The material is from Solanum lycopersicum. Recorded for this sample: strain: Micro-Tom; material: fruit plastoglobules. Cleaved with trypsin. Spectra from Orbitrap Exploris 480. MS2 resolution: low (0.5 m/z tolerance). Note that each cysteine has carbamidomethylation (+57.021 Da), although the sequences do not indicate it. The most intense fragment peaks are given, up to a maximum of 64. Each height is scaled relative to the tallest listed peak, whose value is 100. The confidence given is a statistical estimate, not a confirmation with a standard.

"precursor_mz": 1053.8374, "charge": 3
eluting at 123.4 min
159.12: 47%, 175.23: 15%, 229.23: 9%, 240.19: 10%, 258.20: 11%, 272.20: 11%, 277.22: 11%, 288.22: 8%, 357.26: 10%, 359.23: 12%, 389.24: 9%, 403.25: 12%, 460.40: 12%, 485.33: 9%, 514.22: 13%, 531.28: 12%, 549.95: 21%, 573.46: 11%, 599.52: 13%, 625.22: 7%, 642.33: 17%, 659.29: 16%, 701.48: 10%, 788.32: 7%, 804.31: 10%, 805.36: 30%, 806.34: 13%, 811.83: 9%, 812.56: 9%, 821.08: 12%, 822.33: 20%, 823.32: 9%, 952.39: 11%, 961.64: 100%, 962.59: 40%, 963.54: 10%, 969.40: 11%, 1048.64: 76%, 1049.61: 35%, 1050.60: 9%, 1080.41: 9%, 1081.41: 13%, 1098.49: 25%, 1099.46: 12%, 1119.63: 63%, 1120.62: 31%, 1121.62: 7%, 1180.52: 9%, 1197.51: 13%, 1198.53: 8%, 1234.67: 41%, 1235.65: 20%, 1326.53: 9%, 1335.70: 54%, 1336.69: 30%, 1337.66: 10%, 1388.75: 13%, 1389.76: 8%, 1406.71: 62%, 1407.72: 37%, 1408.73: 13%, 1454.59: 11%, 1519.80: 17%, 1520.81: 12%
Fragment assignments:
175.23  y1
288.22  y2
359.23  y3
460.40  y4
573.46  y5
701.48  y6
961.64  y8
1048.64  y9
1119.63  y10
1234.67  y11
1335.70  y12
1406.71  y13
1519.80  y14
403.25  b3
531.28  b4
659.29  b5
822.33  b6
969.40  b7
485.33  b7 2+
1098.49  b8
1197.51  b9
1326.53  b10
1454.59  b11
1388.75  y13-H2O
514.22  b4-NH3
642.33  b5-NH3
804.31  b6-H2O
805.36  b6-NH3
952.39  b7-NH3
1080.41  b8-H2O
1081.41  b8-NH3
1180.52  b9-NH3
159.12  immonium W
806.34  b6-NH3 M+1
823.32  b6 M+1
962.59  y8 M+1
1049.61  y9 M+1
1099.46  b8 M+1
1120.62  y10 M+1
1198.53  b9 M+1
1235.65  y11 M+1
1336.69  y12 M+1
1407.72  y13 M+1
1520.81  y14 M+1
Assignment: QCNQQYFEVEQWLATDASPYQLTAIR [confident, 99%]
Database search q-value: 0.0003 | Protein match: PLAT domain-containing protein (LOC101262805, A0A3Q7G505) | Position in protein: 136-161 | Organism: Solanum lycopersicum | Residues the ladder does not order: Q1-N3, P19-Y20